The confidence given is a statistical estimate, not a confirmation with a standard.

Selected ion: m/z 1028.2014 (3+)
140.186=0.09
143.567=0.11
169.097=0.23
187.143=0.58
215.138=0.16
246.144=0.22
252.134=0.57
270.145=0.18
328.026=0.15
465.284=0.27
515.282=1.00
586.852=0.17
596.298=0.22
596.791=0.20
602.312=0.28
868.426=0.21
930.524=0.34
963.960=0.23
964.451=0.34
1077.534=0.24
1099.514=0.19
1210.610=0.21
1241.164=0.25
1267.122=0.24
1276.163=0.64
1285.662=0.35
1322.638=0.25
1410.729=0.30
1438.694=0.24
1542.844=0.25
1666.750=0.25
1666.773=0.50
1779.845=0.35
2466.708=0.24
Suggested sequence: IITHPNFNGNTLDNDIM(ox)LIKLSSPATLN (fairly high)
Theoretical neutral mass: 3081.5805 Da
Intensity explained: 65%
Cleavages seen: 8 of 27
Protein: Trypsin (P00761)
Organism: Sus scrofa
Measured neutral mass: 3081.582 Da
Residues whose order the peaks leave open: I1-H4, P5-D15, K20-S22, P24-T26, L27-N28
Explained peaks:
169.10,internal-PA
187.14,internal-IT-CO
215.14,internal-IT
246.14,y2
252.13,internal-PAT-H2O
270.15,internal-PAT
465.28,b4
515.28,y5
596.30,b11-H2O^2
596.79,b11-NH3^2
602.31,y6
930.52,y9
963.96,b17^2
1241.16,b22^2
1276.16,b23-NH3^2
1410.73,b26-NH3^2
1666.77,b15
1779.85,b16

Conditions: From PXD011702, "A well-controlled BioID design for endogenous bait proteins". Species: Homo sapiens. Recorded for this sample: strain: HCT116; material: cells; treatment: doxorubicin and biotin; dose: doxorubicin 1 µM; biotin 50 µM; time: 24 h; medium: McCoy's 5A with dialyzed FBS; extract: streptavidin enrichment of biotinylated proteins. Proteolysis was carried out with trypsin. Mass spectrometer: Q Exactive. Fragment m/z values are singly charged equivalents where a charge could be assigned, and as recorded otherwise.